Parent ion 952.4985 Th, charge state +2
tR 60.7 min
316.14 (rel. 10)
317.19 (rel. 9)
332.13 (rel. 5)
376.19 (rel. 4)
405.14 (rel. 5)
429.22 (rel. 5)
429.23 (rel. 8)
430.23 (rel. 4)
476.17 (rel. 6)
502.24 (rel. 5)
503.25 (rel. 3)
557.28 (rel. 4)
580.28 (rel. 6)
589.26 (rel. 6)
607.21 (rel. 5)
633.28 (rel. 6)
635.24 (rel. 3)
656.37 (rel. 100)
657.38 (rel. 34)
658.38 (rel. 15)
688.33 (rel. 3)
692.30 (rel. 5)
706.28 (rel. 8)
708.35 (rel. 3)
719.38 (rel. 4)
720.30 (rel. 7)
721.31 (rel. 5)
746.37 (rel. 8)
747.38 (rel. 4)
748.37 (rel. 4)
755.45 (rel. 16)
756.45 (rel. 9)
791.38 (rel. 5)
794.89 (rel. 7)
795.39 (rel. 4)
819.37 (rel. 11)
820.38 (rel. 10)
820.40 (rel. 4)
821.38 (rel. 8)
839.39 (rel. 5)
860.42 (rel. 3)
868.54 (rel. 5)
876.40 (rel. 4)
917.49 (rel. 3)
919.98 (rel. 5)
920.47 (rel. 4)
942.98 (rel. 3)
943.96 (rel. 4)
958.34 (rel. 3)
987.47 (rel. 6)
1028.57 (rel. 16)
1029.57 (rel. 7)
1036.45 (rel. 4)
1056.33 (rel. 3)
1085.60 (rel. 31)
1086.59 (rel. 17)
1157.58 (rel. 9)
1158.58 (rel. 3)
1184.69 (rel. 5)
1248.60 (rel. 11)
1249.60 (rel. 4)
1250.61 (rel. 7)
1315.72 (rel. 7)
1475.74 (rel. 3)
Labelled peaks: b3 316.14, y3 317.19, b4 429.23, b5 589.26, y6 656.37, y6 M+1 657.38, a6 692.30, b6 720.30, y7 755.45, y7 M+1 756.45, a7 791.38, y14++ 794.89, b7 819.37, y15++ 860.42, y8 868.54, b8 876.40, y9 1028.57, y9 M+1 1029.57, b9 1036.45, y10 1085.60, y10 M+1 1086.59, y11 1184.69, b11 1248.60, b11 M+1 1249.60, y12 1315.72, y13 1475.74
Likeliest peptide: LAMLC(+57.02)MVGC(+57.02)IVPELLGK [high, 99%]
Modifications: carbamidomethylation on C5 and carbamidomethylation on C9 | Formula: C83H146N20O22S4 | Precursor error: +1.1 ppm | Measured neutral mass: 1902.982 Da

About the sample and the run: Organism of origin: Euglena gracilis. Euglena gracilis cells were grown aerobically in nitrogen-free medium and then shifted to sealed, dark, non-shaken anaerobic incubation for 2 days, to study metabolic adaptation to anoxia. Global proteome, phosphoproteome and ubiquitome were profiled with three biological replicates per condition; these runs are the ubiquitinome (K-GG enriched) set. Experimental condition: strain: NIES-48; material: cells; treatment: anaerobic (sealed, dark, no shaking, 2 days); medium: nitrogen-free modified Cramer-Myers medium pH 3.5; extract: K-epsilon-GG ubiquitin remnant peptide enrichment; method: timsTOF HT, 60 min gradient, DDA. The protein sample was treated with trypsin for digestion. Fragment tolerance: 0.5 m/z.